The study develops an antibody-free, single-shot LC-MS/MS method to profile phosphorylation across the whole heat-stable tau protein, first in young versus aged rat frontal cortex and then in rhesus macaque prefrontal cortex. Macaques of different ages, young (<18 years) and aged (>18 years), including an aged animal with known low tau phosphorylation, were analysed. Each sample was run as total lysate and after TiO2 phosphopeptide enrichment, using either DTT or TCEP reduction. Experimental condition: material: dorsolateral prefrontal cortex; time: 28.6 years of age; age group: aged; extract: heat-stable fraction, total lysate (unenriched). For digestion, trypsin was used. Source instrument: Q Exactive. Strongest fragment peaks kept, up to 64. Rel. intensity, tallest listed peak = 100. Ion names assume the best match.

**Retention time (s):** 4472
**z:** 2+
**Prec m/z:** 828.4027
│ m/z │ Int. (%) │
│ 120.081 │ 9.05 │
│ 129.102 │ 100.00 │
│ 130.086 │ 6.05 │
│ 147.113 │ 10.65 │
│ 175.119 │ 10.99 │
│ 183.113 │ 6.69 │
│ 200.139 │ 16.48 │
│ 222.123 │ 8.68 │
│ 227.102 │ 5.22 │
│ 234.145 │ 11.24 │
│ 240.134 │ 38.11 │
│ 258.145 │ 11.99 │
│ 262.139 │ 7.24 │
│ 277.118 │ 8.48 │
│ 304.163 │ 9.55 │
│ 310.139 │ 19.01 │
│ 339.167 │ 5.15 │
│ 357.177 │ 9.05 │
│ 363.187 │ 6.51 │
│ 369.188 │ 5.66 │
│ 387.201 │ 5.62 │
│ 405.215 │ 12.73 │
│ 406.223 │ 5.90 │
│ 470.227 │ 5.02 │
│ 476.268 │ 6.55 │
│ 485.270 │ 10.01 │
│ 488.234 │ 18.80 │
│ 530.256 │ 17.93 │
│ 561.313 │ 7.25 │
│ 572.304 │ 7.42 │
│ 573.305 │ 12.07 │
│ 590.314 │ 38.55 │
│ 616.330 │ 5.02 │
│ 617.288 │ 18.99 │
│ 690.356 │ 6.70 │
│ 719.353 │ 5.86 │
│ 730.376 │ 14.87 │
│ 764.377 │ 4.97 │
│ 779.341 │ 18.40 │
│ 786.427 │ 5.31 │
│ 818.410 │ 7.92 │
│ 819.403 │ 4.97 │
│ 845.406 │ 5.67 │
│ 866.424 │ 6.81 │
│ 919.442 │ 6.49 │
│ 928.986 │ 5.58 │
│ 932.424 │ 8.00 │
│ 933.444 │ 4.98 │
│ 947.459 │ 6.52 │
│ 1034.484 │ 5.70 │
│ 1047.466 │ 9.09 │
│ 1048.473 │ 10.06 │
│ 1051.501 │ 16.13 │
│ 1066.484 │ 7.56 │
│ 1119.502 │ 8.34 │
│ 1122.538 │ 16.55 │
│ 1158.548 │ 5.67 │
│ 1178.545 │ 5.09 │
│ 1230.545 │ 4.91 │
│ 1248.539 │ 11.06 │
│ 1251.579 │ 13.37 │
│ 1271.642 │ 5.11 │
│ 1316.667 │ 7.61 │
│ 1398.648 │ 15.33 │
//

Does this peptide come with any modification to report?
No, none to report.

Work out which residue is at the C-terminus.
Residue: serine (S).

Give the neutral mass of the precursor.
1654.791 Da = 2 × (m/z − 1.00728).

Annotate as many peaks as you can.
234.145 = y2 +KS | 406.223 = y4 +TA | 590.314 = y6 +PS | 719.353 = y7 +E | 866.424 = y8 +F | 1051.501 = y10 +GQ | 1122.538 = y11 +A | 1251.579 = y12 +E | 1398.648 = y13 +F | 258.145 = b2 +EK | 405.215 = b3 +F | 1066.484 = b9 | 572.304 = y6-H2O | 1034.484 = y10-NH3 | 617.288 = y12-H2O 2+ | 240.134 = b2-H2O | 387.201 = b3-H2O | 1048.473 = b9-H2O | 819.403 = prec-H2O 2+ | 357.177 = internal PSTA | 485.270 = internal PSTAK | 120.081 = imm(F)

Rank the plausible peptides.
EKFEAGQFEPSTAKS (confidence 99%)

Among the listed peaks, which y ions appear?
y2, y4, y6, y7, y8, y10, y11, y12 and y13.

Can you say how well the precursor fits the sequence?
Calculated m/z: 828.3992; error: +4.2 ppm.

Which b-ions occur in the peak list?
b2, b3 and b9.

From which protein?
Cytochrome c oxidase assembly factor 6 homolog (EGK_02123, A0A8J8YG66, Macaca mulatta), residues 139 to 153.